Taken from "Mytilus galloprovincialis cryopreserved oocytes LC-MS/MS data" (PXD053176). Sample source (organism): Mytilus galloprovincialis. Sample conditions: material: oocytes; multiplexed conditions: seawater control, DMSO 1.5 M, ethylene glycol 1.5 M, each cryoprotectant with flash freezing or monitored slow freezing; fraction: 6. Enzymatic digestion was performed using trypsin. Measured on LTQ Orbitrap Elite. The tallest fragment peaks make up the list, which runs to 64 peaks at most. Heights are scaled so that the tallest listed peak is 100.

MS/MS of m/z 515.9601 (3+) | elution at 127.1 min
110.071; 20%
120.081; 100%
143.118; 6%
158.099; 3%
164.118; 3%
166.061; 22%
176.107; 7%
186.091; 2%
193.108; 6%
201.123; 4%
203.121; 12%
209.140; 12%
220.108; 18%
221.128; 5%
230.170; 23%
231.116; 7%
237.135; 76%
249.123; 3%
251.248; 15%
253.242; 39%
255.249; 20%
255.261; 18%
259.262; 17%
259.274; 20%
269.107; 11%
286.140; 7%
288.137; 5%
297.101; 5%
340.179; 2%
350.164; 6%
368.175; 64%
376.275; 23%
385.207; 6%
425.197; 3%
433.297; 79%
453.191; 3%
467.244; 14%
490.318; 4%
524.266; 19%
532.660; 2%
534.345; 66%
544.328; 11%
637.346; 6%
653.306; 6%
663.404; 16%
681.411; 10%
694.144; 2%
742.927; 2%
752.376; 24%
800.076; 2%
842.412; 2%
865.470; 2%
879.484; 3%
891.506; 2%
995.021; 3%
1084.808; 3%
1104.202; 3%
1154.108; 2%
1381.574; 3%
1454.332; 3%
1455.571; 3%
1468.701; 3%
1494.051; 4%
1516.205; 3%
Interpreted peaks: 120.081: F immonium, 433.297: y2+, 237.135: b2+, 534.345: y3+, 368.175: b3+, 752.376: b7+, 230.170: cleaved tag, 376.275: y1+, 110.071: H immonium, 524.266: b5+, 663.404: y4-H2O+, 467.244: b4+, 203.121: internal MV-CO, 209.140: a2+, 269.107: internal HM, 681.411: y4+, 286.140: internal GID, 231.116: internal MV, 637.346: b6+, 350.164: b3-H2O+, 385.207: internal VGID, 288.137: internal MVG, 221.128: internal FT-CO, 425.197: internal HMVG, 249.123: internal FT, 891.506: y6-H2O+, 340.179: a3+
Proposed peptide: VHMVGIDIFTGK[+229.1629] (prob. 99%)
Mods: a TMT 6/10/11-plex tag on K12 | Calculated mass: 1544.8588 Da | Precursor mass error: -0.2 ppm | Intensity explained: 69% | Cleavages seen: 10 of 11 | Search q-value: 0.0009